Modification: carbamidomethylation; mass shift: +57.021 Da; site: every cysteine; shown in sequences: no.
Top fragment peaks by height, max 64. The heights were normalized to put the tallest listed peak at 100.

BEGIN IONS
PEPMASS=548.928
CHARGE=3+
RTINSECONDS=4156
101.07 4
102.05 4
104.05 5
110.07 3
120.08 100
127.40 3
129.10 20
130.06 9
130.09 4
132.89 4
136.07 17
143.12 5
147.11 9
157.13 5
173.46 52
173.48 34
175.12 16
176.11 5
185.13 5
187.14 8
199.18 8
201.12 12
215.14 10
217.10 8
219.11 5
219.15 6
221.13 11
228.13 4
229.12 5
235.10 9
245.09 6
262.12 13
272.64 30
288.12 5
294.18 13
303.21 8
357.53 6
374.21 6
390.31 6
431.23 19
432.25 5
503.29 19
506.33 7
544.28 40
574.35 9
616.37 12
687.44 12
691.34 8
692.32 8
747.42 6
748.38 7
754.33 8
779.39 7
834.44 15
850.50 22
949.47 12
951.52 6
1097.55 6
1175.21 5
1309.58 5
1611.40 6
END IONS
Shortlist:
1. FNATDFDSMLAEKR - high, 99%
Formula: C71H109N19O24S; Neutral mass: 1643.762 Da
Peak identities: imm E 102.05, imm M 104.05, imm F 120.08, y1 175.12, b2-NH3 245.09, b2 262.12, internal-ATD 288.12, y2 303.21, y6^2 374.21, y4 503.29, y5 616.37, y12^2 692.32, y6 747.42, y7 834.44, y8 949.47

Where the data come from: Source organism: Labeo rohita. Conditions of this sample: material: intestine tissue; treatment: vehicle (PBS injection); time: 48 hours post infection. Protein digestion was performed with trypsin. How were the spectra acquired? On Orbitrap Fusion, using HCD.